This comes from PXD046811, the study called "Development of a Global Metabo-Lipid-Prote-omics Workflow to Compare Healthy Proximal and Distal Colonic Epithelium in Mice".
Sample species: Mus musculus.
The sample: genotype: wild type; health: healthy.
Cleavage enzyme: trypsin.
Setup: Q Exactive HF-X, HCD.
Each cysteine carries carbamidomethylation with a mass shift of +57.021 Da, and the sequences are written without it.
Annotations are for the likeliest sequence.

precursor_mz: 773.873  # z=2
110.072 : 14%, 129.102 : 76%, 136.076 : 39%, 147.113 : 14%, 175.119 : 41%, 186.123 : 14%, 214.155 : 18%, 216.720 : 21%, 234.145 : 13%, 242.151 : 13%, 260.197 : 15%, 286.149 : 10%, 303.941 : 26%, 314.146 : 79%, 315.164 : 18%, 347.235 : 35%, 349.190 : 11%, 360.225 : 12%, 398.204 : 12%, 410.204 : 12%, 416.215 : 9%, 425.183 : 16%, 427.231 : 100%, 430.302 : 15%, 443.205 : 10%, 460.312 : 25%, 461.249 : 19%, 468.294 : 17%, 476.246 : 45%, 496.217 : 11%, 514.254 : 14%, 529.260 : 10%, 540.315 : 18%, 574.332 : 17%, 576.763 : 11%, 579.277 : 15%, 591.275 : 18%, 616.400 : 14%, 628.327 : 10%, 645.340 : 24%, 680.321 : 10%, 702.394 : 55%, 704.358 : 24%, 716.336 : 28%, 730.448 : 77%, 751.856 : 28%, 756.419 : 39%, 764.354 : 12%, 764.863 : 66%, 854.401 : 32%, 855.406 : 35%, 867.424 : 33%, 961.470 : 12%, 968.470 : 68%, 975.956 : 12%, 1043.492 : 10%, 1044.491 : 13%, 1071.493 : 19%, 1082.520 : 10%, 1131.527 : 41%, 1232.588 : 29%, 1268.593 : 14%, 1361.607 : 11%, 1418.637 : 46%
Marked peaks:
y1+ +R: 175.119
y4+ +EAT: 476.246
y5+ +D: 591.275
y6+ +I: 704.358
y7+ +Y: 867.424
y8+ +T: 968.470
y9+ +Y: 1131.527
y10+ +T: 1232.588
y11+ +E: 1361.607
y12+ +G: 1418.637
b2+ +KG: 186.123
b3+ +E: 315.164
b4+ +T: 416.215
b5+ +Y: 579.277
b6+ +T: 680.321
b9+ +YID: 1071.493
b4-H2O+: 398.204
prec-H2O++: 764.863
imm Y: 136.076
Call: KGETYTYIDEATR
Chance of being right: 99%
Mods: none
Molecular formula: C67H103N17O25
Monoisotopic mass: 1545.7311 Da
Share of listed intensity explained: 34%
Backbone bonds with an ion: 10 of 12
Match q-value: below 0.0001
Source protein: Epiplakin (Eppk1, Q8R0W0)
Measured neutral mass: 1545.731 Da